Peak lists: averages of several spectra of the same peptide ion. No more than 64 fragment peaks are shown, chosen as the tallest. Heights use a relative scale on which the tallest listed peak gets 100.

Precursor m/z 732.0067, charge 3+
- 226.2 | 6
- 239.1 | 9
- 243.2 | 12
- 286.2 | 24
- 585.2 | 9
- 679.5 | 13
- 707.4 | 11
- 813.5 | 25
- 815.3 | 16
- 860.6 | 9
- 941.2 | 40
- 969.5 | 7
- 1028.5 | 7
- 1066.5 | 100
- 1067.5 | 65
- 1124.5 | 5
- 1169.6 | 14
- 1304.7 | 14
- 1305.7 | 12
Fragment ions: 226.2 (y3^2); 286.2 (a3); 707.4 (y5); 941.2 (y15^2); 969.5 (y7); 1066.5 (y8); 1067.5 (y8 13C); 1304.7 (y10); 1305.7 (y10 13C)
Possible identities:
- [+42.0106]-SAIENFDAHTPMMQQYLR (fairly high)
Molecular formula: C95H144N26O30S2
Calculated mass: 2192.9983 Da
Bond coverage: 6 of 17
Taxon: Escherichia coli
Order not shown by the fragments: S1-I3, E4-A8, H9-T10, Y16-R18

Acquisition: Sample source (organism): Escherichia coli. Fragmentation by HCD. Fragment tolerance: 0.5 m/z.